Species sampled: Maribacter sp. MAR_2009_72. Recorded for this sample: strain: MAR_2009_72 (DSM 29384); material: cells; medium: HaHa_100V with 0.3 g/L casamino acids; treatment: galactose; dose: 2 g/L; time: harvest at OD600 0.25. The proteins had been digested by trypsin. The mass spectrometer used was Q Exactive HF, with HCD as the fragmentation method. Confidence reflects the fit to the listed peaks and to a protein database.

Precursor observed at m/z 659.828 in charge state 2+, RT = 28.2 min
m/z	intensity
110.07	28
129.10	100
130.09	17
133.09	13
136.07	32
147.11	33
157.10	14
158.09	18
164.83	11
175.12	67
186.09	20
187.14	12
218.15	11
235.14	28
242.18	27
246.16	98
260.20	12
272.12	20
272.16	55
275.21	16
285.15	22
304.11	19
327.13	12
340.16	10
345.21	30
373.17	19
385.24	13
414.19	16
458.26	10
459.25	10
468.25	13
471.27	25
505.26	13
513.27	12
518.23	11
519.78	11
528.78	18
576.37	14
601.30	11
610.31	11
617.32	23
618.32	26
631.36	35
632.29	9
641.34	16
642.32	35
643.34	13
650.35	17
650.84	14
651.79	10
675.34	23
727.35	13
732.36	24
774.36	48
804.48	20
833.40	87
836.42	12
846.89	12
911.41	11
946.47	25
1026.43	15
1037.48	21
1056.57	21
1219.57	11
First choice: VGDTITDSANPTK
Estimated probability: 0.99
PTMs: none
Backbone bonds with an ion: 10 of 12
Protein: Elongation factor 4 (lepA, A0A1H4KYF5)
Residues whose order the peaks leave open: S8-A9, P11-T12
Interpreted peaks: 129.10: a2; 130.09: y1-NH3; 147.11: y1; 157.10: b2; 272.12: b3; 345.21: y3; 373.17: b4; 459.25: y4; 468.25: b5-H2O; 513.27: y5-NH3; 617.32: y6; 732.36: y7; 833.40: y8; 946.47: y9; 1219.57: y12